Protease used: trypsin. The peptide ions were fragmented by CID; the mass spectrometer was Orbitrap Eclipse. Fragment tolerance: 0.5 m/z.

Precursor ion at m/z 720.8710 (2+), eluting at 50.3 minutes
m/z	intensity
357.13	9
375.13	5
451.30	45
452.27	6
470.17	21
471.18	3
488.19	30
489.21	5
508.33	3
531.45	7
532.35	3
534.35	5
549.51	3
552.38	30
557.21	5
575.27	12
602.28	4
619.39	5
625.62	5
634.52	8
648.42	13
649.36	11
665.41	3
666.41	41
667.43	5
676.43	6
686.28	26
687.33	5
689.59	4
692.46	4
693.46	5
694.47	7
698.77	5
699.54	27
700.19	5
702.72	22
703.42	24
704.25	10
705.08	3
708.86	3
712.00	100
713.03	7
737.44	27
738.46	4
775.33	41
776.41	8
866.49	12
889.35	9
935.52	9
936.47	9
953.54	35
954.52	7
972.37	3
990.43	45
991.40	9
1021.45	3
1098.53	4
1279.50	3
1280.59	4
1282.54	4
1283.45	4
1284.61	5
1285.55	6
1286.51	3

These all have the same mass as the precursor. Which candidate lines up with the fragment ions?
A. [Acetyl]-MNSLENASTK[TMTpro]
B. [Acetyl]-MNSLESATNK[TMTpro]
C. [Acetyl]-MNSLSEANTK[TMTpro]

C: [Acetyl]-MNSLSEANTK[TMTpro]. How many b and y ions match? 8 for A, 10 for B and 14 for C.

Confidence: 99%
Peak annotations: 451.30 [y_1] | 552.38 [y_2] | 666.41 [y_3] | 737.44 [y_4] | 866.49 [y_5] | 953.54 [y_6] | 634.52 [y_9^2] | 375.13 [b_3] | 488.19 [b_4] | 575.27 [b_5] | 775.33 [b_7] | 889.35 [b_8] | 990.43 [b_9] | 648.42 [y_3-18] | 935.52 [y_6-18] | 357.13 [b_3-18] | 470.17 [b_4-18] | 557.21 [b_5-18] | 686.28 [b_6-18] | 972.37 [b_9-18] | 712.00 [precursor-18^2] | 452.27 [y_1 iso1] | 489.21 [b_4 iso1] | 667.43 [y_3 iso1] | 738.46 [y_4 iso1] | 776.41 [b_7 iso1] | 954.52 [y_6 iso1] | 991.40 [b_9 iso1]